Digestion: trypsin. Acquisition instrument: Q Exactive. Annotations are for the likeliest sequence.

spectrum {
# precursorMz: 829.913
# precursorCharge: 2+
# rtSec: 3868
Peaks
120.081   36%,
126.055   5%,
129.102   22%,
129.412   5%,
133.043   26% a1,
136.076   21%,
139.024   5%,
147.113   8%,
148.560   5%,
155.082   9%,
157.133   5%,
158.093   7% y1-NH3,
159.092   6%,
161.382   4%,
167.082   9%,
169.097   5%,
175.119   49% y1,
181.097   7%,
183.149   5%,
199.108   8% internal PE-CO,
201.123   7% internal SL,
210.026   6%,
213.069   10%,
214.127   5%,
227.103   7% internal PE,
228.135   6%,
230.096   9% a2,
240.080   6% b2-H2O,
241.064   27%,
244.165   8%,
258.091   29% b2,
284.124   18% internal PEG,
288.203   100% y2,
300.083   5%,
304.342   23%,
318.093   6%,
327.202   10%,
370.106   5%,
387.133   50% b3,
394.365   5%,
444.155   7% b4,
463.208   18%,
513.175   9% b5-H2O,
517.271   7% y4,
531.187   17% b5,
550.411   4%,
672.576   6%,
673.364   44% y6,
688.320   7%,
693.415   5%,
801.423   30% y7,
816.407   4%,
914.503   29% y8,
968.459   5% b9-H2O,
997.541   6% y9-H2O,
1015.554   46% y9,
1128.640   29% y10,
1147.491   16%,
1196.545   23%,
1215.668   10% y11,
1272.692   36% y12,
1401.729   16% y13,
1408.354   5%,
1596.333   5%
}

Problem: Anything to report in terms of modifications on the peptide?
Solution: Yes: carbamidomethylation on C1.

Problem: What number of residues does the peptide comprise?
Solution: 15 amino acid residues.

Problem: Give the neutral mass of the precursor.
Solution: The expression (m/z − 1.00728) × 2 evaluates to 1657.811 Da.

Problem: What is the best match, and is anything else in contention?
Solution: C[Carbamidomethyl]PEGSLTLQGVNDIR
Assignment confidence: high

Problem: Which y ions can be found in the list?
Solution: y1, y2, y4, y6, y7, y8, y9, y10, y11, y12 and y13.

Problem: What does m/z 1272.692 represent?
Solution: Ion y12 is the peak at m/z 1272.692: the last 12 residues (GSLTLQGVNDIR), charge 1+.

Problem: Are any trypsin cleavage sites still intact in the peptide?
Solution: No missed cleavages.